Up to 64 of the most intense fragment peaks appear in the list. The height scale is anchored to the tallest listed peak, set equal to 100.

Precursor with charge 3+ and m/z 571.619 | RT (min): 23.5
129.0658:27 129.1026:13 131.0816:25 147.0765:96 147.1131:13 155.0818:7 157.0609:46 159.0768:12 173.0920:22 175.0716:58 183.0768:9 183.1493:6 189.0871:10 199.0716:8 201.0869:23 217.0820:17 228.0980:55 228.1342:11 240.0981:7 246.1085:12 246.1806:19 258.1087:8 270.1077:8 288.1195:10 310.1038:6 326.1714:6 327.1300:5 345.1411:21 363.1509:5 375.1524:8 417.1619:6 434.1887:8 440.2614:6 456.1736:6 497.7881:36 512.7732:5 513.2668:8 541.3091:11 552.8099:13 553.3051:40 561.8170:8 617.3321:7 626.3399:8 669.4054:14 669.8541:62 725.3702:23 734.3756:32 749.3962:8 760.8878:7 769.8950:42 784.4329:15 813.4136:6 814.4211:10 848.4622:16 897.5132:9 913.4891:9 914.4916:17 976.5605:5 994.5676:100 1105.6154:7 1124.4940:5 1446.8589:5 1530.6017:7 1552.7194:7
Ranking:
* SSAESEQPLDKTGHVK	firm, 99%
Modifications: none | Formula: C71H117N21O28 | Theoretical neutral mass: 1711.8377 Da | Bonds covered: 14 of 15 | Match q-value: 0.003 | Taxon: Homo sapiens
Fragment assignments: y9 994.5676 | a2 147.0765 | y12++ 669.8541 | b2 175.0716 | b3-H2O 228.0980 | b2-H2O 157.0609 | y14++ 769.8950 | y10-NH3++ 553.3051 | y9++ 497.7881 | y13++ 734.3756 | int(SA-CO) 131.0816 | int(AE) 201.0869 | y13-H2O++ 725.3702 | int(AE-CO) 173.0920 | int(SEQ) 345.1411 | y2 246.1806 | int(ES) 217.0820 | y7 784.4329 | y6 669.4054 | y10-H2O++ 552.8099 | y1 147.1131 | y1-H2O 129.1026 | int(SA) 159.0768 | b3 246.1085 | y5 541.3091 | int(SAE) 288.1195 | int(ES-CO) 189.0871 | int(AE-H2O) 183.0768 | y8 897.5132 | y10++ 561.8170 | int(SAE-H2O) 270.1077 | int(ES-H2O) 199.0716 | y11++ 626.3399 | int(EQ) 258.1087 | b4 375.1524 | y14-H2O++ 760.8878 | int(EQ-H2O) 240.0981 | y11-H2O++ 617.3321 | y15++ 813.4136 | int(PLD) 326.1714 | y4 440.2614 | int(AESE) 417.1619 | y9-H2O 976.5605 | int(SEQ-H2O) 327.1300

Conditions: Sample species: Homo sapiens. Sample conditions: strain: HEK293T; material: cells; extract: in-gel tryptic digest of gel slices. Cleavage enzyme: trypsin. Fragmentation by HCD; spectra measured on Orbitrap Fusion.